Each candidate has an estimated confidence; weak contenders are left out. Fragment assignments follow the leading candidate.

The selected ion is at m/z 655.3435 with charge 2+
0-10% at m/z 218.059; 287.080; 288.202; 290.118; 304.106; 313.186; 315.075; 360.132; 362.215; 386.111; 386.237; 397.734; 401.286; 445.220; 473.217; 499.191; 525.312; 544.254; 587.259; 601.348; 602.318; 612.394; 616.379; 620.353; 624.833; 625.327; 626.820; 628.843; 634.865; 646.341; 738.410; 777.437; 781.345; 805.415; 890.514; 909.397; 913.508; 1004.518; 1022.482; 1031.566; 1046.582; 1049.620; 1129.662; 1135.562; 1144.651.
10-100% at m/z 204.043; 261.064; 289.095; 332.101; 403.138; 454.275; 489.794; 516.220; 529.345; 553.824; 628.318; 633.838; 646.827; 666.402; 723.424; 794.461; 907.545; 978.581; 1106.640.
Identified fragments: 288.202: y2, 401.286: y3, 529.345: y4, 666.402: y5, 723.424: y6, 362.215: y6++, 794.461: y7, 397.734: y7++, 907.545: y8, 454.275: y8++, 978.581: y9, 489.794: y9++, 1049.620: y10, 525.312: y10++, 1106.640: y11, 553.824: y11++, 204.043: b1, 261.064: b2, 332.101: b3, 403.138: b4, 516.220: b5, 587.259: b6, 781.345: b8, 909.397: b9, 1022.482: b10, 1135.562: b11, 777.437: y7-NH3, 890.514: y8-NH3, 304.106: a3, 646.341: p-H2O++, 646.827: p-NH3++, 313.186: internal GAAL
Possible peptides: {"(+43.01)-C(+57.02)GAALAGHQLIR": "very high"}
Modified residues: carbamylation on the N-terminus and carbamidomethylation on C1
Formula: C54H92N20O16S
Theoretical neutral mass: 1308.6721 Da
From protein: DNA-dependent protein kinase catalytic subunit (PRKDC, P78527)
Location: 25-36
Precursor neutral mass: 1308.672 Da
Residues the ladder does not order: none

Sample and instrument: Sample from Homo sapiens. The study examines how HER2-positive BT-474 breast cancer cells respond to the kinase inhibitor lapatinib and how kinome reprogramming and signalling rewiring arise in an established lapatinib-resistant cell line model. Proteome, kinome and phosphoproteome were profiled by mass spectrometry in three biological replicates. Sample conditions: strain: BT-474; material: cultured breast cancer cells; extract: full proteome, hydrophilic strong anion exchange fractionation; fraction: 1. Enzyme used for proteolysis: trypsin. Ion dissociation was performed by HCD.